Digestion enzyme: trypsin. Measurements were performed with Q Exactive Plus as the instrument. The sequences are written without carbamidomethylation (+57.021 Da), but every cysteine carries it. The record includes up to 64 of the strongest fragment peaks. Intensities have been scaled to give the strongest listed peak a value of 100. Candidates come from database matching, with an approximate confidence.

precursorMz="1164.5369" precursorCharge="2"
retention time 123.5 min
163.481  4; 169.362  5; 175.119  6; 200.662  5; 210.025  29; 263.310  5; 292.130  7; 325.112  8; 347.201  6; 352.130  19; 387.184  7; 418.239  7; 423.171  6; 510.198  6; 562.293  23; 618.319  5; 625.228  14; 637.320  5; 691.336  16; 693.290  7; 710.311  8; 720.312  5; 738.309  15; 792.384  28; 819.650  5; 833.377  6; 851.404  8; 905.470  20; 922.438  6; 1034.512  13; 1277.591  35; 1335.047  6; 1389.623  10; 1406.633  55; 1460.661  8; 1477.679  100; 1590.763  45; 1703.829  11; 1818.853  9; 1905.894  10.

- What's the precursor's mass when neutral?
  Taking the proton mass 1.00728 off the m/z and then multiplying by 2 gives 2327.059 Da.

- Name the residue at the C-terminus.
  Arginine [R].

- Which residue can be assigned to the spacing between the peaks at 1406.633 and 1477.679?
  Subtraction gives 71.046, which matches the residue mass of alanine (A) (71.037).

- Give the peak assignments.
  175.119 y1, 347.201 y3, 418.239 y4, 562.293 y6, 691.336 y7, 792.384 y8, 905.470 y9, 1034.512 y10, 1277.591 y12, 1406.633 y13, 1477.679 y14, 1590.763 y15, 1703.829 y16, 1818.853 y17, 1905.894 y18, 352.130 b3, 423.171 b4, 510.198 b5, 625.228 b6, 738.309 b7, 851.404 b8, 922.438 b9, 1389.623 y13-17, 1460.661 y14-17, 720.312 b7-18, 833.377 b8-18, 292.130 int(GYA), 387.184 int(ASDL)

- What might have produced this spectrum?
  MGYASDLLAENEELTEGSAATR - 99%

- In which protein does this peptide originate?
  Cell division cycle 5-like protein (CDC5, P92948), residues 313 to 334 (not unique: other genes encoding it, 1).